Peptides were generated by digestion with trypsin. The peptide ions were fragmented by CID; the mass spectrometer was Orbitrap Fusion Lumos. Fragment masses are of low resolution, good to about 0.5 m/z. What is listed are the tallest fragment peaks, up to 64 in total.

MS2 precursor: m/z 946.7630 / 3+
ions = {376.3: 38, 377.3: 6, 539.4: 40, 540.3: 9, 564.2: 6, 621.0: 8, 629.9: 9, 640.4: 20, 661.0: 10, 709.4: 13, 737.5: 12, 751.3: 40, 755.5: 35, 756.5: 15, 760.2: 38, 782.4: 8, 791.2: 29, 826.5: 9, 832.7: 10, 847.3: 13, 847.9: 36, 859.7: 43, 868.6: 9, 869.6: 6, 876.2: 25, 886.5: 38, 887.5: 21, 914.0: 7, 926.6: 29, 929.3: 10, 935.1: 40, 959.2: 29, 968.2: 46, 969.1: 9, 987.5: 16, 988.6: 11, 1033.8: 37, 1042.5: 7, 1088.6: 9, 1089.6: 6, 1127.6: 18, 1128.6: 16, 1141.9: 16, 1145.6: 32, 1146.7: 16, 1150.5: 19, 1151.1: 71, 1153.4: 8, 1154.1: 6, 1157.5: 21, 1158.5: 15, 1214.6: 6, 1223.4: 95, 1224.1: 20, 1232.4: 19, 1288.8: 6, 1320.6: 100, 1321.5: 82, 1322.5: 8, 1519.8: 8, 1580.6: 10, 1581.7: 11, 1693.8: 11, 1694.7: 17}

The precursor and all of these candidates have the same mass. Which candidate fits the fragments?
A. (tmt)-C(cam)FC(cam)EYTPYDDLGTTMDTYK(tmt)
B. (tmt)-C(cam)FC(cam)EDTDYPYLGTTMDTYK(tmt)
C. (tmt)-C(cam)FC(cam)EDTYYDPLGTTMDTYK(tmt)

Option B. For the b and y ions, the match counts are 13 for A, 17 for B and 14 for C.

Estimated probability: 99%
Peak labels:
y1	376.3
y1 iso1	377.3
y2	539.4
y2 iso1	540.3
y9-H2O++	621.0
y9++	629.9
y3	640.4
b8++	661.0
b9++	709.4
y4-H2O	737.5
y4	755.5
y4 iso1	756.5
y11++	760.2
b10++	791.2
b4	826.5
b11++	847.3
y5-H2O	868.6
b12++	876.2
y5	886.5
y5 iso1	887.5
b13++	926.6
b14-H2O++	968.2
y6	987.5
y6 iso1	988.6
b15-H2O++	1033.8
b6	1042.5
y7	1088.6
y7 iso1	1089.6
y8-H2O	1127.6
y8	1145.6
y8 iso1	1146.7
b17++	1150.5
b7	1157.5
b7 iso1	1158.5
b18-H2O++	1223.4
b18++	1232.4
b8	1320.6
b8 iso1	1321.5
b10	1580.6
b10 iso1	1581.7
b11	1693.8